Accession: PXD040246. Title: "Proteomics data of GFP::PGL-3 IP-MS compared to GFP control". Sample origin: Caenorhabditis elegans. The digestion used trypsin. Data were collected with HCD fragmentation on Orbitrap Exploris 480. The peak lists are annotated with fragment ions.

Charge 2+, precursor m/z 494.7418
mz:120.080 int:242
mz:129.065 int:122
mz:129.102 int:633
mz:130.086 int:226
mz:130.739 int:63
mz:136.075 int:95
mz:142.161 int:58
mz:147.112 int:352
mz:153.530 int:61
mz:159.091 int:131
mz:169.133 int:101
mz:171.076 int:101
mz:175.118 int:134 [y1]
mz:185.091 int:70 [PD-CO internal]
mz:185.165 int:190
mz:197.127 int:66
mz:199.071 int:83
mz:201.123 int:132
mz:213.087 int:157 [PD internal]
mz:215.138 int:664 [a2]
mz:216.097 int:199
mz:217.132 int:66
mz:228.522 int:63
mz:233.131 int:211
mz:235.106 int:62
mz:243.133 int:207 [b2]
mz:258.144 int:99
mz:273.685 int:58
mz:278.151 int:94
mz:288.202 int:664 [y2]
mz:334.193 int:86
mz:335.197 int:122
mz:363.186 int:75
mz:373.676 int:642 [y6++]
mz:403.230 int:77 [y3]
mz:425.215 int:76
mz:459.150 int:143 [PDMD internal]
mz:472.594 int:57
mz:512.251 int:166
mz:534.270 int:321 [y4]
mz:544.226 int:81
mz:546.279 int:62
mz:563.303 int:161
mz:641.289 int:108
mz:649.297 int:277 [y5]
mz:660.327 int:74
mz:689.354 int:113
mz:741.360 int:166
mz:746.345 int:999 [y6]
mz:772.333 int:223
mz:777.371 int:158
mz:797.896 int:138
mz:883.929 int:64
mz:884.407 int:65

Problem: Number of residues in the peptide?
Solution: Length: 8 residues.

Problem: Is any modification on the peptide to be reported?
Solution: No, there is none to report.

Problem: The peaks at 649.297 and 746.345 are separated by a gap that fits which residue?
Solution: The gap equals 97.048 and corresponds to proline (P), which has a residue mass of 97.053.

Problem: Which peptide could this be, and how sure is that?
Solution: LEPDMDLR
Chance of being right: 99%